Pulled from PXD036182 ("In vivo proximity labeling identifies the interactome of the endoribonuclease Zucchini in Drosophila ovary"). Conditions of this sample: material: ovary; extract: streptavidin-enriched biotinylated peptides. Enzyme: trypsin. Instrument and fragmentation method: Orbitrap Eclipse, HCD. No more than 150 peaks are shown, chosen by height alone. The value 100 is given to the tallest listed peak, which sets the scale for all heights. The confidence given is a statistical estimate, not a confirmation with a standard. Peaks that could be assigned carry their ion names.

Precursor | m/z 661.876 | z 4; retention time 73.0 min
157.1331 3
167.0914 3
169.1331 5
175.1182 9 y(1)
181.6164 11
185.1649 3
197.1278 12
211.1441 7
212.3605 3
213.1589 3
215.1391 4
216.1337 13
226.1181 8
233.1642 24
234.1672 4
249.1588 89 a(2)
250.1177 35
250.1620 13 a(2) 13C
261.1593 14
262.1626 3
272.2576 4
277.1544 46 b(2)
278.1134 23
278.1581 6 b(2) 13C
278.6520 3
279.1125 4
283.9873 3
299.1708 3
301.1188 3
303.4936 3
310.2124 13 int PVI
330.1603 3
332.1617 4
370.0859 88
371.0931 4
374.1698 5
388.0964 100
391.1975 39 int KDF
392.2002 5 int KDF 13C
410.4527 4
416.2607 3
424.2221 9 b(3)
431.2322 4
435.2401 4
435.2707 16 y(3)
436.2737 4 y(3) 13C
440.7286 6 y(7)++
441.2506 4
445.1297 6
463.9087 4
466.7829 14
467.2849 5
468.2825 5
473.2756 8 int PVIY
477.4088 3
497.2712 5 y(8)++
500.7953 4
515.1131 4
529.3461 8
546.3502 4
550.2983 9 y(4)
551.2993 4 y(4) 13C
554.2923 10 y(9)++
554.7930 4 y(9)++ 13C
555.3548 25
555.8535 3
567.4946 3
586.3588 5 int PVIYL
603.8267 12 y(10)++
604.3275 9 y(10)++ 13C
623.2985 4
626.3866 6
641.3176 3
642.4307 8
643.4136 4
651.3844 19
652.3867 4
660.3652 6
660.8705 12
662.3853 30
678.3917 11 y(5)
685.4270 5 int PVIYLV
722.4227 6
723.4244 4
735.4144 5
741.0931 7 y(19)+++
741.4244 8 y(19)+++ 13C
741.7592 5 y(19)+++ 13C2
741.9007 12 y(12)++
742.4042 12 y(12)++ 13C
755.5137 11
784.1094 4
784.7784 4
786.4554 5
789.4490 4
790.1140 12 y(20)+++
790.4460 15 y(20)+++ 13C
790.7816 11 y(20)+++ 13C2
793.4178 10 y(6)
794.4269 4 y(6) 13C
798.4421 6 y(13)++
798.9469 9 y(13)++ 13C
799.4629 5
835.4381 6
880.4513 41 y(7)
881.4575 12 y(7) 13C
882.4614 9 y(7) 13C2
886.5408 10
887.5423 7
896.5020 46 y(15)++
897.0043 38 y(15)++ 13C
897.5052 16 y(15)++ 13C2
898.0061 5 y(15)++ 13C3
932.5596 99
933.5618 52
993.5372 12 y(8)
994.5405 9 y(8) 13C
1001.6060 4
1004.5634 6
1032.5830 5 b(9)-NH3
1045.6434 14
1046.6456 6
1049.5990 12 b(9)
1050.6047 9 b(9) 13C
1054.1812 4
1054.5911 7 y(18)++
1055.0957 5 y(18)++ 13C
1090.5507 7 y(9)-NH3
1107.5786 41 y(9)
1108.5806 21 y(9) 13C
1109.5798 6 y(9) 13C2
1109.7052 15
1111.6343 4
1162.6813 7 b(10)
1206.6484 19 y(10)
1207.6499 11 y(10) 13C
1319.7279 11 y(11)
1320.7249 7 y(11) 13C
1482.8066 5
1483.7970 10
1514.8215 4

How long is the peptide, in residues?
A total of 22 residues.

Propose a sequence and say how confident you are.
YLFLTSKPVIYLVNLSDKDFIR
Chance of being right: 99%

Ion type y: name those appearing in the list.
y1, y3, y4, y5, y6, y7, y8, y9, y10, y11, y12, y13, y15, y18, y19 and y20.

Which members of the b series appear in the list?
b2, b3, b9 and b10.

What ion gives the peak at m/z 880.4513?
The ion y(7) accounts for m/z 880.4513: the last 7 residues (SDKDFIR), charge 1+.

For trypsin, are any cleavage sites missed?
Uncut after K18; total 1.